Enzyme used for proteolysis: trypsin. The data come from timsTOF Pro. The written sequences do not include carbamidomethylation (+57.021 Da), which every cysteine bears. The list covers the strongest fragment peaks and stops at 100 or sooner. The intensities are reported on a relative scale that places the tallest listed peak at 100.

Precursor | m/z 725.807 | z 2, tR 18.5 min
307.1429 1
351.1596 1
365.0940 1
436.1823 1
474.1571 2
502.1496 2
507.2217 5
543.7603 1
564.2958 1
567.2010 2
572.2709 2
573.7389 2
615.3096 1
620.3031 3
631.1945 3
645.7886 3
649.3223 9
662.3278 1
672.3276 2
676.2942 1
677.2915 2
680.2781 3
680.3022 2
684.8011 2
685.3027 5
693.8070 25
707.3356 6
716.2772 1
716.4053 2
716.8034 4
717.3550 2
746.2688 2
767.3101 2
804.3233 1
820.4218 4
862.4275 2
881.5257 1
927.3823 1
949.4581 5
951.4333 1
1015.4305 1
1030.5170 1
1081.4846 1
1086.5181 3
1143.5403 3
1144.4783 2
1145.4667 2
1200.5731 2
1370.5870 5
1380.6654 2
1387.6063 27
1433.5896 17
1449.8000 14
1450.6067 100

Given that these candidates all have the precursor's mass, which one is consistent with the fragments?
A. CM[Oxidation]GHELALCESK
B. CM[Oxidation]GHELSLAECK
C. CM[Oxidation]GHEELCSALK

B
b and y ion matches: 11 for A, 17 for B and 10 for C.

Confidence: confident, 99%
Matched peaks:
307.14: y2
436.18: y3
507.22: y4
620.30: y5
707.34: y6
820.42: y7
949.46: y8
1086.52: y9
543.76: y9 2+
1143.54: y10
572.27: y10 2+
645.79: y11 2+
365.09: b3
502.15: b4
631.19: b5
1015.43: b9
1144.48: b10
680.28: b6-CH4SO
767.31: b7-CH4SO
951.43: b9-CH4SO
474.16: a4
693.81: prec-CH4SO 2+
716.80: prec-H2O 2+
1450.61: prec